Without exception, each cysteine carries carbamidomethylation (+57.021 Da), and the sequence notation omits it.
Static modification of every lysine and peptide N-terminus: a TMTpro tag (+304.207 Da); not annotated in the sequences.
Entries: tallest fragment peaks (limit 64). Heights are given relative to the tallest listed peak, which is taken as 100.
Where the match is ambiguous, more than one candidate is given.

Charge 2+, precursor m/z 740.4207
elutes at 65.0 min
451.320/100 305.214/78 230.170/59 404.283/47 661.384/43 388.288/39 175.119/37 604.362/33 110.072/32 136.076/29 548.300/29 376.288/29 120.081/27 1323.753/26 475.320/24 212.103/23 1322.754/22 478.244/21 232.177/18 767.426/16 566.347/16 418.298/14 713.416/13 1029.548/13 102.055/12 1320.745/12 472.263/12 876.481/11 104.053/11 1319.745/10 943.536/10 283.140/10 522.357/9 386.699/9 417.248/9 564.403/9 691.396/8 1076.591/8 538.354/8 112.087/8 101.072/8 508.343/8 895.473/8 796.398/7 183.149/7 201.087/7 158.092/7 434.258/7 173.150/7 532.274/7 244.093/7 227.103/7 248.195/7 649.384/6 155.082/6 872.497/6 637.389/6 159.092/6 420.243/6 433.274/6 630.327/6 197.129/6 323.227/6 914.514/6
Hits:
- VAEYFDK	0.98
Monoisotopic mass: 1478.8266 Da | Precursor mass error: +0.1 ppm | Explained intensity: 40% | Bond coverage: 6 of 6 | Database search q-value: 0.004
What each peak is: imm. E = 102.06, imm. F = 120.08, imm. Y = 136.08, intact tag = 305.21, a1+ = 376.29, b1+ = 404.28, y1+ = 451.32, b2+ = 475.32, y2+ = 566.35, b3+ = 604.36, y3+ = 713.42, b4+ = 767.43, y4+ = 876.48

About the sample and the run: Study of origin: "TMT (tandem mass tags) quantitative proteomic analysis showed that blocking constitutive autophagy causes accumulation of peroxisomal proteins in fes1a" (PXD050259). The sample is from Arabidopsis thaliana. The digesting enzyme was trypsin. Measured on Q Exactive HF (HCD).